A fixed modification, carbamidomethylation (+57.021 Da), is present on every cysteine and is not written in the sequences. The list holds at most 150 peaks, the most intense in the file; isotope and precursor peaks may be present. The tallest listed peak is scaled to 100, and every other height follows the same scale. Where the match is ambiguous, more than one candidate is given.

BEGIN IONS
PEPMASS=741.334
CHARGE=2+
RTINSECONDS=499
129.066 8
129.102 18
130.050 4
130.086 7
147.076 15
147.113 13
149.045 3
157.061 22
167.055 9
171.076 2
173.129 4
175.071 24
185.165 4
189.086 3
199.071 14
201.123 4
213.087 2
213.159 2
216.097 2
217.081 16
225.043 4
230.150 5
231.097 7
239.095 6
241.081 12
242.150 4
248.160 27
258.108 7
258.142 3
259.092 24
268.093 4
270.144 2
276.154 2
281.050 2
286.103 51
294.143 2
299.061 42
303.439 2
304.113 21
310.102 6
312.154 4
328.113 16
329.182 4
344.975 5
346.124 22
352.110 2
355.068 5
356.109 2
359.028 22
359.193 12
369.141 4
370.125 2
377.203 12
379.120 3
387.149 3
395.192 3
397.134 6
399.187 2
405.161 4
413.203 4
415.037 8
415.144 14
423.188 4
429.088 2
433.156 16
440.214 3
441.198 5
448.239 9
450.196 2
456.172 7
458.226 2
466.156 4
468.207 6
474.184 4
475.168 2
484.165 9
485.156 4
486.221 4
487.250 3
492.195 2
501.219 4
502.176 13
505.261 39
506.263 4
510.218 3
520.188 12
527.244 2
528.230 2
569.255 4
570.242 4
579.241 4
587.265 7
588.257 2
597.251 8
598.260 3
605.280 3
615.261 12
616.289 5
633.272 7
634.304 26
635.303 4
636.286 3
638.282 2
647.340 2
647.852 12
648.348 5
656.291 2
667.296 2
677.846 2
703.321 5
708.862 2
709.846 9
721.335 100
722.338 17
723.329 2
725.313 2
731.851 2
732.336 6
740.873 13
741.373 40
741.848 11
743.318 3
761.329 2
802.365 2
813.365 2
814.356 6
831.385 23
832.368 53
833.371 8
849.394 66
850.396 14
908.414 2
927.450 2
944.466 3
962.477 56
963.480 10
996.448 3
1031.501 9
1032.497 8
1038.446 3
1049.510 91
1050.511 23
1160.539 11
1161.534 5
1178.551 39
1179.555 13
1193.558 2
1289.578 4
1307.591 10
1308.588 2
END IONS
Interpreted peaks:
ion	m/z
y1	147.113
y2	248.160
y3	377.203
y4	448.239
y5	505.261
y6	634.304
y7	721.335
y8	849.394
y9	962.477
y10	1049.510
y11	1178.551
y12	1307.591
b2	175.071
b3	304.113
b4	433.156
b5	520.188
b6	633.272
b7	761.329
y1-H2O	129.102
y1-NH3	130.086
y2-H2O	230.150
y3-H2O	359.193
y5-H2O	487.250
y6-H2O	616.289
y7-H2O	703.321
y8-H2O	831.385
y8-NH3	832.368
y9-H2O	944.466
y10-H2O	1031.501
y11-H2O	1160.539
y12-H2O	1289.578
b2-H2O	157.061
b3-H2O	286.103
b4-H2O	415.144
b5-H2O	502.176
b6-H2O	615.261
b7-H2O	743.318
a2	147.076
a4	405.161
a5	492.195
a6	605.280
int(GA)	129.066
int(SL-CO)	173.129
int(SE-CO)	189.086
int(SE-H2O)	199.071
int(SL)	201.123
int(ET-H2O)	213.087
int(QS)	216.097
int(SE)	217.081
int(ET)	231.097
int(EE-H2O)	241.081
int(LQ)	242.150
int(EGA)	258.108
int(EE)	259.092
int(SEE-H2O)	328.113
int(SLQ)	329.182
int(SEE)	346.124
int(EGAE)	387.149
int(ESLQ)	458.226
y5 isotope	506.263
y6 isotope	635.303
y7 isotope	722.338
y8-NH3 isotope	833.371
y8 isotope	850.396
y9 isotope	963.480
y10-H2O isotope	1032.497
y10 isotope	1050.511
y11-H2O isotope	1161.534
y11 isotope	1179.555
y12 isotope	1308.588
Putative IDs:
  SSEESLQSEGAETK: 0.99
PTMs: none; Formula: C58H96N16O29; Theoretical neutral mass: 1480.6529 Da; Share of listed intensity explained: 74%; Bond coverage: 12 of 13; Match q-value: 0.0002; Measured neutral mass: 1480.653 Da; Order taken from the database: none

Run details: The protein sample was treated with trypsin for digestion. The data were collected using HCD fragmentation.